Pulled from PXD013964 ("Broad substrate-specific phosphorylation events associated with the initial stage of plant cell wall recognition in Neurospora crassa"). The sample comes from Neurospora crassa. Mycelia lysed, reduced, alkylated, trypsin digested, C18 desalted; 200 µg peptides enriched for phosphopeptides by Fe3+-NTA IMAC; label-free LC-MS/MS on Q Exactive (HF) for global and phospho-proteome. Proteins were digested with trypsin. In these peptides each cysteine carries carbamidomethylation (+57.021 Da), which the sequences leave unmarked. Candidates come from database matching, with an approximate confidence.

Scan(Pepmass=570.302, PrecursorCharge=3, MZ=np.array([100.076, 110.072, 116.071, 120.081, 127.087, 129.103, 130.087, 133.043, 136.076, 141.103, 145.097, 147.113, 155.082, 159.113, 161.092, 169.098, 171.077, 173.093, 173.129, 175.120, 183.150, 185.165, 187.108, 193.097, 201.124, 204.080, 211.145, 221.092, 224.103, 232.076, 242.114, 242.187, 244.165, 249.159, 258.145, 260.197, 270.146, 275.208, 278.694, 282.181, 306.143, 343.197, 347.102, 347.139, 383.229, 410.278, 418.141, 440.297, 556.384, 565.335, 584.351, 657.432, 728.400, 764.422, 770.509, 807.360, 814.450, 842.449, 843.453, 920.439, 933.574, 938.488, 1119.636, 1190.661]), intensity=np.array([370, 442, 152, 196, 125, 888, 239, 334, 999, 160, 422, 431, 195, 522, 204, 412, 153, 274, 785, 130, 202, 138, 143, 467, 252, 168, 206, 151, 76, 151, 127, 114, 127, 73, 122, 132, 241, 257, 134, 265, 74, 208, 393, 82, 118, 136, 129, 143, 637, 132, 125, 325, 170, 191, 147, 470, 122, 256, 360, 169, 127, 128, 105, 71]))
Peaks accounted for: 147.113 [y1], 275.208 [y2], 556.384 [y5], 278.694 [y5^2], 657.432 [y6], 770.509 [y7], 933.574 [y8], 1119.636 [y10], 1190.661 [y11], 173.093 [b2], 129.103 [y1-18], 130.087 [y1-17], 155.082 [b2-18], 242.114 [b3-18], 145.097 [a2], 270.146 [internal TPA], 282.181 [internal PAI], 347.102 [internal CAD], 347.139 [internal SVC], 383.229 [internal LTPA], 410.278 [internal PAIK], 418.141 [internal CADA], 133.043 [imm C(cam)], 136.076 [imm Y]
Best match: ATSVCADAYLTPAIKK
Reliability: 99%
PTMs: only the fixed ones | Share of listed intensity explained: 45% | Cleavages seen: 9 of 15 | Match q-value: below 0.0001 | Species: Neurospora crassa | Observed mass: 1707.884 Da